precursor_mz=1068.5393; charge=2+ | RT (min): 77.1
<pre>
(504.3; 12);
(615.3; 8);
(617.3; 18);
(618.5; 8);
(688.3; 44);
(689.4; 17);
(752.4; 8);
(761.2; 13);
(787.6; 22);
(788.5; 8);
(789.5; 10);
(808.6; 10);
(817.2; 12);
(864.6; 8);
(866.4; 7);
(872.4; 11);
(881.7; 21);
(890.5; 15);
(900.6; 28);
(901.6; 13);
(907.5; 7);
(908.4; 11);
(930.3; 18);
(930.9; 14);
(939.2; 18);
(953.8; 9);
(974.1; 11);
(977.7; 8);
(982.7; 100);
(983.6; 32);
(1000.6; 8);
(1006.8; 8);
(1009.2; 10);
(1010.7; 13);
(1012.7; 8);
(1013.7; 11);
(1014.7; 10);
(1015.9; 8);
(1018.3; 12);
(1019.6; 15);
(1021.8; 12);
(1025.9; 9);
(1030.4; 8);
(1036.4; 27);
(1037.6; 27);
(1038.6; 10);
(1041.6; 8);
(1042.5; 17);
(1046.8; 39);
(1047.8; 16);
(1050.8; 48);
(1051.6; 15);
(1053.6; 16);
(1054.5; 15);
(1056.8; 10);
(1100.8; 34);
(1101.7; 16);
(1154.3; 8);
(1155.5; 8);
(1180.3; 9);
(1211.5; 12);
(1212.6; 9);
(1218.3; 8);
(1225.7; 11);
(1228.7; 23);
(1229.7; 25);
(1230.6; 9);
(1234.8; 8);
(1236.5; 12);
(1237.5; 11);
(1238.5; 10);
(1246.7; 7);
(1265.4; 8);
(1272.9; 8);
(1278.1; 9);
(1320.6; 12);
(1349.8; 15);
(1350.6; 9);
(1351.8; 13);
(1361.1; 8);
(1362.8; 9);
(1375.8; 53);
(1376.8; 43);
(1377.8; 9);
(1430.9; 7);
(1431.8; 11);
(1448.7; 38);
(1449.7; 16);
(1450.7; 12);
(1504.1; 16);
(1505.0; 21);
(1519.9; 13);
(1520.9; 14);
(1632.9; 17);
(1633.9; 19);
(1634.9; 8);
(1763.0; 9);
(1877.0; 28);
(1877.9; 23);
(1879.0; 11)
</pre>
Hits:
* GN[+0.9840]SDEEKFQSLLVAIEDLK (prob. 0.35)
* GNSDEEKFQ[+0.9840]SLLVAIEDLK (prob. 0.20)
Peaks accounted for for the first candidate: 504.3 [y4] | 615.3 [b6-H2O] | 617.3 [y5] | 618.5 [y5 M+1] | 688.3 [y6] | 689.4 [y6 M+1] | 752.4 [y13 2+] | 761.2 [b7] | 787.6 [y7] | 788.5 [y7 M+1] | 817.2 [y14 2+ or b15 2+] | 900.6 [y8] | 901.6 [y8 M+1] | 908.4 [b8] | 939.2 [y16 2+ or b17 2+] | 982.7 [y17 2+] | 1013.7 [y9] | 1018.3 [b9-H2O] | 1036.4 [b9] | 1100.8 [y10] | 1101.7 [y10 M+1] | 1228.7 [y11] | 1236.5 [b11] | 1349.8 [b12] | 1350.6 [b12 M+1] | 1375.8 [y12] | 1376.8 [y12 M+1] | 1448.7 [b13] | 1449.7 [b13 M+1] | 1519.9 [b14] | 1520.9 [b14 M+1] | 1632.9 [y14] | 1633.9 [y14 M+1] | 1877.0 [y16] | 1877.9 [y16 M+1]

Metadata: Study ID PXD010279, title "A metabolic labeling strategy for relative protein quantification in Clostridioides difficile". The sample is from Clostridioides difficile 630. Experimental condition: strain: 630Δerm; material: cells; extract: cytosolic protein fraction; medium: brain heart infusion (BHI) complex medium; time: late exponential phase; internal standard: 15N-labelled cells grown on 15N-CDCM. The sample was digested using trypsin. MS instrument: LTQ Orbitrap Velos | fragmentation: CID. Fragments were measured at unit resolution, so match them within 0.5 m/z.